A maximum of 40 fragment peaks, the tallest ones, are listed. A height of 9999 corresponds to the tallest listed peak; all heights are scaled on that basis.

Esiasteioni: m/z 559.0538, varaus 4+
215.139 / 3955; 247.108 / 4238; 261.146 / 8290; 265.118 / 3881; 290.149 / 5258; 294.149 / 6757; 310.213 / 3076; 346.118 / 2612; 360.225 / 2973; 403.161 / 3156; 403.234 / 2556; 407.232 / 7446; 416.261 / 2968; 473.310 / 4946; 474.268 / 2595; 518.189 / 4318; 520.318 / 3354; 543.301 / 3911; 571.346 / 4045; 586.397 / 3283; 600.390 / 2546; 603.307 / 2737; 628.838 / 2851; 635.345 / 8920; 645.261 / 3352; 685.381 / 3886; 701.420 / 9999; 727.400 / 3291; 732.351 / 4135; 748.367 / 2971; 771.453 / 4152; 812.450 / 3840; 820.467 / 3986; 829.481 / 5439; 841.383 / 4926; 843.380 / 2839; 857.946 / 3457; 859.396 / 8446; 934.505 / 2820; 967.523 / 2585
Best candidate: AAFIKAEKENPGLTQDIIM[Oxidation]K (confidence 90%)
Elemental formula: C99H165N25O31S | Explained intensity: 28% | Backbone bonds with an ion: 8 of 19 | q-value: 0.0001 | Protein match: Programmed cell death protein 10 (PDCD10, Q9BUL8) | Taxon: Homo sapiens | Neutral mass: 2232.186 Da
Identified fragments:
290.149: b3
294.149: y2
403.234: b4
407.232: y3
520.318: y4
571.346: y5-CH4SO
628.838: b12 2+
635.345: y5
685.381: b13 2+
727.400: b14-NH3 2+

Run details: The sample originates from Homo sapiens. The sample: health: colorectal cancer. Protein cleavage by trypsin. Acquired on Q Exactive with HCD.